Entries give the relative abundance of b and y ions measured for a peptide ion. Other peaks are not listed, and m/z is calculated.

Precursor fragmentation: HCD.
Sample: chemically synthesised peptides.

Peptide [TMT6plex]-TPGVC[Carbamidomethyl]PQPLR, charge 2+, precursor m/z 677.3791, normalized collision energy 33
175.119	400	y1
288.203	30	y2
331.218	999	b1
385.256	80	y3
485.292	20	b3
512.274	130	y9++
584.361	150	b4
610.367	100	y5
744.391	160	b5
770.398	70	y6
869.466	30	y7
926.488	40	y8
969.503	100	b7
1023.540	579	y9
1179.639	80	b9

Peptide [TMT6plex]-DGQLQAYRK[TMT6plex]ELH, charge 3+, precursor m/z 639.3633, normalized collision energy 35
156.077	999	y1
269.161	80	y2
345.197	270	b1
378.234	10	y4++
398.203	20	y3
402.219	50	b2
456.285	10	y5++
530.277	240	b3
573.335	50	y7++
581.314	80	b8++
643.361	140	b4
693.906	20	y9++
755.461	50	y4
771.420	100	b5
786.446	230	y11++
824.465	50	b10++
842.457	80	b6
1005.520	30	b7

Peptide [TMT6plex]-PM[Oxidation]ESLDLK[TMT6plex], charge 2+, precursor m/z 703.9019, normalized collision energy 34
376.276	320	y1
474.258	30	b2
489.360	999	y2
603.301	70	b3
604.387	140	y3
690.333	30	b4
717.471	100	y4
803.417	40	b5
804.503	140	y5
918.444	190	b6
933.545	60	y6
1031.528	40	b7

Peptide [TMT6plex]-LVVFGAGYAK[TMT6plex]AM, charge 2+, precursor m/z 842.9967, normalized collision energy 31
343.254	849	b1
442.323	999	b2
541.391	859	b3
572.805	10	y9++
578.353	160	y3
649.390	200	y4
688.460	400	b4
732.953	609	b10++
745.481	170	b5
768.471	490	b11++
812.454	100	y5
816.518	210	b6
869.475	260	y6
873.540	100	b7
940.512	100	y7
997.534	400	y8
1036.603	70	b8
1107.640	50	b9
1144.602	400	y9
1243.671	260	y10
1342.739	170	y11

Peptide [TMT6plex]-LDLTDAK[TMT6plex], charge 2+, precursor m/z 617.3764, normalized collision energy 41
343.254	260	b1
376.276	280	y1
447.313	939	y2
458.281	999	b2
562.340	160	y3
571.365	190	b3
663.387	180	y4
672.413	120	b4
776.472	230	y5
787.440	509	b5
858.477	80	b6
891.498	160	y6

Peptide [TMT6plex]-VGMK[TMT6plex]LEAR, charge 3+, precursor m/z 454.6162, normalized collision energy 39
175.119	529	y1
246.156	999	y2
329.239	120	b1
375.199	20	y3
386.260	90	b2
423.274	20	y5++
437.783	490	b4++
488.283	40	y4
488.794	20	y6++
494.325	240	b5++
517.301	240	b3
558.846	589	b6++
594.365	140	b7++
1033.603	30	y7

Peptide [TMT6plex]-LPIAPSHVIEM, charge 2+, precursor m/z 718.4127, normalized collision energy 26
279.101	20	y2
343.254	120	b1
392.185	20	y3
473.290	669	b7++
491.253	20	y4
522.824	999	b8++
553.391	40	b3
579.366	699	b9++
624.428	140	b4
628.312	30	y5
643.887	789	b10++
808.513	100	b6
812.397	60	y7
883.434	30	y8
945.572	80	b7
1044.640	70	b8
1093.571	110	y10
1157.724	10	b9

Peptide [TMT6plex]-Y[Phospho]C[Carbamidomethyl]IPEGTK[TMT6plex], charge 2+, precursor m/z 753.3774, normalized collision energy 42
376.276	559	y1
473.200	579	b1
477.323	120	y2
534.345	450	y3
633.231	999	b2
663.387	130	y4
746.315	320	b3
760.440	969	y5
843.367	20	b4
873.524	60	y6
972.410	50	b5
1029.431	40	b6
1033.555	60	y7

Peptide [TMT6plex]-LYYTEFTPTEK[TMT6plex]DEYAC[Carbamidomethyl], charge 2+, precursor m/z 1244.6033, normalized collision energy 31
179.048	60	y1
250.086	30	y2
343.254	909	b1
413.149	30	y3
506.318	899	b2
669.381	649	b3
671.313	20	y9++
770.429	410	b4
899.471	669	b5
916.498	250	b11++
974.011	999	b12++
1014.476	270	y6
1038.532	619	b13++
1046.540	500	b6
1120.064	639	b14++
1143.519	80	y7
1147.587	719	b7
1155.583	819	b15++
1341.619	589	y9
1345.688	30	b9
1442.667	180	y10
1474.730	40	b10
1589.735	70	y11
1718.778	40	y12